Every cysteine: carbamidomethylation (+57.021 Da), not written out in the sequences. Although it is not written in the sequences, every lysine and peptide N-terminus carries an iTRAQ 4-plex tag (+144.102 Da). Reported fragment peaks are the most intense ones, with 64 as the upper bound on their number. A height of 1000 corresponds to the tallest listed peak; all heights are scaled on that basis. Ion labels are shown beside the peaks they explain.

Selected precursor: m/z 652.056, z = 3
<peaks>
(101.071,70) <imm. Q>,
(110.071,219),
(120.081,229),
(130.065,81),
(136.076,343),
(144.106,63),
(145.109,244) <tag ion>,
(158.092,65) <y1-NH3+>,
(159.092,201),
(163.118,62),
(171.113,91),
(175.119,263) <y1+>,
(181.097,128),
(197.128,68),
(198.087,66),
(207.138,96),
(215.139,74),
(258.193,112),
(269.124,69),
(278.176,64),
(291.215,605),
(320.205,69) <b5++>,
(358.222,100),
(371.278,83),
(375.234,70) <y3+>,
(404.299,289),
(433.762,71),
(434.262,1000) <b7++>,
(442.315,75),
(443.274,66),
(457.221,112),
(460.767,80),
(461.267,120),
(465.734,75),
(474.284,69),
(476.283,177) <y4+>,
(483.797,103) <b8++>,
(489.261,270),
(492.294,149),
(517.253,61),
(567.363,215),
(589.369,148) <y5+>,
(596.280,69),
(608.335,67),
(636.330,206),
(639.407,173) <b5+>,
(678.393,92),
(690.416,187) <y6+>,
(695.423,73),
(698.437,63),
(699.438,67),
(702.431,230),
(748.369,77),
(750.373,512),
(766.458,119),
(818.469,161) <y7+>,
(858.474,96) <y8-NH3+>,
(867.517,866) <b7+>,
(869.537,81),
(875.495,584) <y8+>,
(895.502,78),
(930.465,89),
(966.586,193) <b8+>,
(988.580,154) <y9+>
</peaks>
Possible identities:
1. RLPGAIDVIGQTITISR	high, 99%
Modifications: only the fixed ones
Molecular formula: C83[13C]3H152N25[15N]O25
Matched intensity: 43%
Backbone bonds with an ion: 10 of 16
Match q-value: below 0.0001
Protein match: Pre-mRNA 3'-end-processing factor FIP1 (Fip1l1, Q9D824)
Organism: Mus musculus
Order not fixed by the main ion series: R1-A5, I6-D7, I15-S16

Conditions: The material is from Mus musculus. Experimental condition: material: sperm; itraq mix: Cmtm4 knockout and wild type. Proteins were proteolysed with trypsin. Mass spectrometer used: Q Exactive.